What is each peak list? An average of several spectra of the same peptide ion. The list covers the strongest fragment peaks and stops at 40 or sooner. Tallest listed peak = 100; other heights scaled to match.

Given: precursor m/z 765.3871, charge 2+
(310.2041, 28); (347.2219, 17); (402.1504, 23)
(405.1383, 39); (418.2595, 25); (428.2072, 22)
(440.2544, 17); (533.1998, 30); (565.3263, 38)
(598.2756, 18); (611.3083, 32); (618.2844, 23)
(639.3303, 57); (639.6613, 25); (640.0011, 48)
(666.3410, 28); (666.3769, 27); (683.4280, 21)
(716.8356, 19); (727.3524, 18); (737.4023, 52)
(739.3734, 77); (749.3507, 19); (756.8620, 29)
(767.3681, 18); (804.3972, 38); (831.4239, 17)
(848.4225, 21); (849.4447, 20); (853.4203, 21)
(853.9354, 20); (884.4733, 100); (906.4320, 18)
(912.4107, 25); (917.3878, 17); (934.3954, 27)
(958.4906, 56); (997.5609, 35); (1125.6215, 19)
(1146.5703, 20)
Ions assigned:
mz,ion
347.2219,y3
402.1504,internal-SADQ
405.1383,b4
418.2595,y4
428.2072,internal-ADQL
533.1998,b5
565.3263,y5
666.3769,y6
737.4023,y7
756.8620,precursor-17^2+
884.4733,y8
997.5609,y9
1125.6215,y10
Sequences that fit:
  MSADQLFATFALSK | near certain
Modifications: none | Formula: C69H108N16O21S | Theoretical neutral mass: 1528.7596 Da | Matched intensity: 38% | Bond coverage: 8 of 13 | Order not shown by the fragments: M1-D4, L12-K14

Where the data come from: The sample was prepared from Zea mays. Fragmentation method: CID.